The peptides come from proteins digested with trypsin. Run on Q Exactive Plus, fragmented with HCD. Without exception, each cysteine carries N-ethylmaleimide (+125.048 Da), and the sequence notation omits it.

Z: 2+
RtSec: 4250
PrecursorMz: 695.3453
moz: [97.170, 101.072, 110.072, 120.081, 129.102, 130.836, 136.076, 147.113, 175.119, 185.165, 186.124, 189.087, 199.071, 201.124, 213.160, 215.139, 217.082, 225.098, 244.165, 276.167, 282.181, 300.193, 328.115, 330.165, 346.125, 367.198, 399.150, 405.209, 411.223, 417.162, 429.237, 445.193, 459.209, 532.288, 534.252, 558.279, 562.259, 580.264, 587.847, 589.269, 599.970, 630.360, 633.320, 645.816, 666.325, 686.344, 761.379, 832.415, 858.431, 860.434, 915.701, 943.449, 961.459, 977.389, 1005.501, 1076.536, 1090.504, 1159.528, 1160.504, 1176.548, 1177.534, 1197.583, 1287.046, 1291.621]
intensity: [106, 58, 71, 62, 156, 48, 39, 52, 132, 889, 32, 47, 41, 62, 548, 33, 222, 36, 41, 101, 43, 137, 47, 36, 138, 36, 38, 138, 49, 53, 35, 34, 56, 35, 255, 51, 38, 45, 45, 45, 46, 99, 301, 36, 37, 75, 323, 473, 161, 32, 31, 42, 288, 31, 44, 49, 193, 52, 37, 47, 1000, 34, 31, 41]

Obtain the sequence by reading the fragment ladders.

With a charge of 2+, the precursor at m/z 695.3453 amounts to 1388.676 Da as a neutral molecule.

y ions: C-terminus first, starting mass water plus a proton (19.018):
y1 175.119: +156.101 = R
y2 276.167: +101.048 = T
y3 405.209: +129.042 = E
y4 534.252: +129.043 = E
y5 633.320: +99.068 = V
y6 761.379: +128.059 = Q
y7 832.415: +71.036 = A
y8 961.459: +129.044 = a gap consistent with E
y9 1090.504: +129.045 = E
y10 1177.534: +87.030 = S
From: last y ion; to: whole peptide (MH+); difference: 212.15 = a gap, perhaps L/I + V

Beginning at a proton (1.007), read the b ions from the N-terminus:
b2 213.160: +212.153 = a gap, perhaps L/I + V
b3 300.193: +87.033 = S
b4 429.237: +129.044 = E
b5 558.279: +129.042 = a gap consistent with E

Sequence with mass gaps: [gap 212.153]SE[gap 129.042]AQVEETR.

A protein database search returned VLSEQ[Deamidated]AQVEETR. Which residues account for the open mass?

VL accounts for the 212.153 gap (calc. 212.152).
Q[Deamidated] accounts for the 129.042 gap (calc. 129.043).
Total: 1388.678 Da calculated, 1388.676 Da from the precursor.

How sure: confident
Fragment ions: 175.119 y1; 276.167 y2; 405.209 y3; 534.252 y4; 633.320 y5; 761.379 y6; 832.415 y7; 961.459 y8; 1090.504 y9; 1177.534 y10; 589.269 y10 2+; 645.816 y11 2+; 213.160 b2; 300.193 b3; 429.237 b4; 558.279 b5; 943.449 y8-H2O; 1159.528 y10-H2O; 1160.504 y10-NH3; 580.264 y10-H2O 2+; 282.181 b3-H2O; 411.223 b4-H2O; 185.165 a2; 686.344 precursor-H2O 2+; 189.087 int(SE-CO); 199.071 int(SE-H2O); 201.124 int(LS); 217.082 int(SE); 328.115 int(SEQ[Deamidated]-H2O); 330.165 int(LSE); 346.125 int(SEQ[Deamidated]); 417.162 int(SEQ[Deamidated]A); 459.209 int(LSEQ[Deamidated]); 101.072 imm Q